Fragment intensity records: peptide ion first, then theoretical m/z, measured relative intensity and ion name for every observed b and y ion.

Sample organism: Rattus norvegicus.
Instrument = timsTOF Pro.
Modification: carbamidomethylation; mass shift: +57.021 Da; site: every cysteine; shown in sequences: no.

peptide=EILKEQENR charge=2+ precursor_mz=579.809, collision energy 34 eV
243.134 19 b2
289.162 46 y2
356.218 9 b3
418.204 20 y3
484.313 18 b4
546.263 67 y4
613.356 10 b5
675.306 100 y5
741.414 18 b6
803.401 72 y6
870.457 2 b7
916.485 44 y7
984.500 5 b8
1029.569 5 y8

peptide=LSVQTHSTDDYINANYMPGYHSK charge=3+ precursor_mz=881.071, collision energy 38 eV
542.749 92 b10^2+
624.281 99 b11^2+
688.341 23 y6
753.389 97 b7
773.363 55 b14^2+
819.382 58 y7
911.916 60 b16^2+
969.464 33 b9
977.436 67 b17^2+
982.445 42 y8
1096.488 100 y9
1167.525 37 y10
1171.511 75 y20^2+
1247.554 25 b11
1360.638 71 b12

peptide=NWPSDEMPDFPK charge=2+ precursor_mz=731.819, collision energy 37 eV
301.130 58 b2
391.234 100 y3
603.314 87 y5
734.354 40 y6
863.397 53 y7
1065.456 68 y9
1162.509 49 y10

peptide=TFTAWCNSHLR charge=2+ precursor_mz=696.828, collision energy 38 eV
512.294 88 y4
626.337 100 y5
786.368 27 y6
972.447 56 y7
1043.484 77 y8
1144.532 67 y9

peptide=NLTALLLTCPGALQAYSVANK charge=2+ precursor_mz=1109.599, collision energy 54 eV
431.261 40 y4
513.303 84 b5
626.387 50 b6
681.357 84 y6
739.471 100 b7
752.394 71 y7
840.519 71 b8
880.452 25 y8
993.536 56 y9
1121.595 59 y11
1218.648 69 y12
1378.678 32 y13
1479.726 97 y14

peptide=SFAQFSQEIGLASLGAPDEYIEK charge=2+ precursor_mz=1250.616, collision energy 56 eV
389.239 63 y3
434.203 64 b4
552.303 39 y4
581.272 40 b5
668.304 27 b6
681.345 31 y5
796.362 48 b7
893.425 100 y7
925.405 73 b8
964.462 28 y8
1021.484 45 y9
1038.489 56 b9
1095.510 44 b10
1134.568 42 y10
1208.595 7 b11
1221.600 19 y11
1292.637 36 y12
1462.742 63 y14

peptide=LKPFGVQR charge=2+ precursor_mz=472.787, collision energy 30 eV
242.186 9 b2
303.178 8 y2
402.246 4 y3
459.267 43 y4
486.307 7 b4
606.336 22 y5
703.389 100 y6
831.484 6 y7

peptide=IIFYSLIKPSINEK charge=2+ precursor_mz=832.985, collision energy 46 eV
227.175 29 b2
276.155 70 y2
374.244 92 b3
390.198 100 y3
503.282 37 y4
537.307 82 b4
590.314 71 y5
624.339 55 b5
687.367 75 y6
737.423 89 b6
815.462 99 y7
850.507 67 b7
928.546 44 y8
1041.630 23 y9
1128.662 50 y10
1291.726 25 y11
1438.794 25 y12

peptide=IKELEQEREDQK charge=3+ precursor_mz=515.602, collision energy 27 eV
371.229 32 b3
390.198 30 y3
466.725 40 y7^2+
531.247 52 y8^2+
587.789 55 y9^2+
635.817 50 b10^2+
652.310 100 y10^2+
699.847 32 b11^2+
716.357 34 y11^2+
932.443 13 y7
1174.570 11 y9

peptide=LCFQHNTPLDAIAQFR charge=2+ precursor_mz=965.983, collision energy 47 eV
274.122 65 b2
421.190 45 b3
521.283 56 y4
634.367 30 y5
686.308 28 b5
901.398 100 b7
933.515 56 y8
1030.568 17 y9
1245.659 37 y11

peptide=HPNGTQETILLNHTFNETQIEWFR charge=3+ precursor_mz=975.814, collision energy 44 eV
235.119 52 b2
433.194 100 b8^2+
508.267 80 y3
804.384 86 y12^2+
865.380 76 b8
878.452 83 y6
974.489 89 y15^2+
978.464 58 b9
979.500 37 y7
1209.588 73 b21^2+
1346.162 73 y22^2+
1369.654 37 y10
1470.701 11 y11

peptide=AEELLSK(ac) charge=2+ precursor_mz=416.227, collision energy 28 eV
201.087 77 b2
276.155 63 y2
330.130 45 b3
389.239 52 y3
443.214 100 b4
502.324 84 y4
556.298 54 b5
631.366 85 y5
760.409 66 y6

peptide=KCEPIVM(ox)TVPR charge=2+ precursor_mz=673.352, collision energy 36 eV
272.172 52 y2
289.133 100 b2
418.175 84 b3
619.323 84 y5
718.392 31 y6
831.476 53 y7
928.528 72 y8
1057.571 53 y9
1217.602 63 y10

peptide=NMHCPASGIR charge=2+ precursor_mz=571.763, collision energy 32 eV
345.224 44 y3
383.150 36 b3
432.257 38 y4
503.294 60 y5
543.180 29 b4
600.346 61 y6
711.270 57 b6
760.377 100 y7
855.324 25 b8
897.436 16 y8